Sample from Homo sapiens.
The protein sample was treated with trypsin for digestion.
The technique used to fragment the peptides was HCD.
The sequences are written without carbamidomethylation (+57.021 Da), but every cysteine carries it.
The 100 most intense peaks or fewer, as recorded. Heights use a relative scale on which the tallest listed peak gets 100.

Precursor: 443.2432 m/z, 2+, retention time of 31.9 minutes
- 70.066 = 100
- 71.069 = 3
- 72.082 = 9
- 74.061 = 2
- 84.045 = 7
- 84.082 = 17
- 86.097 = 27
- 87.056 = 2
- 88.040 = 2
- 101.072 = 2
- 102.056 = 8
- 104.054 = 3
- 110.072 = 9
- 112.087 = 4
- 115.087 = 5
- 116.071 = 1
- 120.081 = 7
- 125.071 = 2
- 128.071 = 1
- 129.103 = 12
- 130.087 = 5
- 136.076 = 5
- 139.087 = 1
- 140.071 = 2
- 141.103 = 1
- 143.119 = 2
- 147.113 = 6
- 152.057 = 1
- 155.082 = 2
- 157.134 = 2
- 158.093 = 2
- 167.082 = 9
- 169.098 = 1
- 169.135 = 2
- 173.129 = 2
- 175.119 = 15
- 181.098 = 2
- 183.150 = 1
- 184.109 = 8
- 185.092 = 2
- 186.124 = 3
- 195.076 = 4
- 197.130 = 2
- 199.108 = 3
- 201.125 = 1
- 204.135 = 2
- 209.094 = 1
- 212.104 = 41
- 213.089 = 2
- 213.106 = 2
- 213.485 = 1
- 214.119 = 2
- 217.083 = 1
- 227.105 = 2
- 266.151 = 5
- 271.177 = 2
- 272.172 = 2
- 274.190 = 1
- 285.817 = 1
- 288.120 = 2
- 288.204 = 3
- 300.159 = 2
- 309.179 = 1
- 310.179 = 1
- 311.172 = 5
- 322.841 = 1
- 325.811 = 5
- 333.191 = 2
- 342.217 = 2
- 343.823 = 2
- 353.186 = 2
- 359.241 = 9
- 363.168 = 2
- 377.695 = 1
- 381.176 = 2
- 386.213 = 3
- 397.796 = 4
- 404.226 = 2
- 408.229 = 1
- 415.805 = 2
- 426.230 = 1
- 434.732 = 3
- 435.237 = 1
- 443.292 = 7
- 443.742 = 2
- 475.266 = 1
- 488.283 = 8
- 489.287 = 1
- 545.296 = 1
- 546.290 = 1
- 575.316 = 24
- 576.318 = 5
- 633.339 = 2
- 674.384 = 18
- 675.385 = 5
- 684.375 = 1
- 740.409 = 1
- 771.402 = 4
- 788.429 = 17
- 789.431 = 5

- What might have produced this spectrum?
  PNVSEALR (0.99)

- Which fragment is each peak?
    175.119 y1
  288.204 y2
  359.241 y3
  488.283 y4
  575.316 y5
  674.384 y6
  788.429 y7
  212.104 b2
  311.172 b3
  158.093 y1-NH3
  271.177 y2-NH3
  342.217 y3-NH3
  771.402 y7-NH3
  195.076 b2-NH3
  381.176 b4-NH3
  184.109 a2
  434.732 parent-NH3++
  186.124 NV-CO internal
  214.119 NV internal
  217.083 SE internal
  288.120 SEA internal
  70.066 imm P
  72.082 imm V
  84.045 imm E-H2O
  86.097 imm L/I
  87.056 imm N
  102.056 imm E
  112.087 imm R-NH3
  71.069 imm P 13C
  213.106 b2 13C
  435.237 parent-NH3++ 13C
  489.287 y4 13C
  576.318 y5 13C
  675.385 y6 13C
  789.431 y7 13C

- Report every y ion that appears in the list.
  y1, y2, y3, y4, y5, y6 and y7.

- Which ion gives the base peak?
  The identity of the m/z 70.066 peak is imm P: the immonium ion of proline.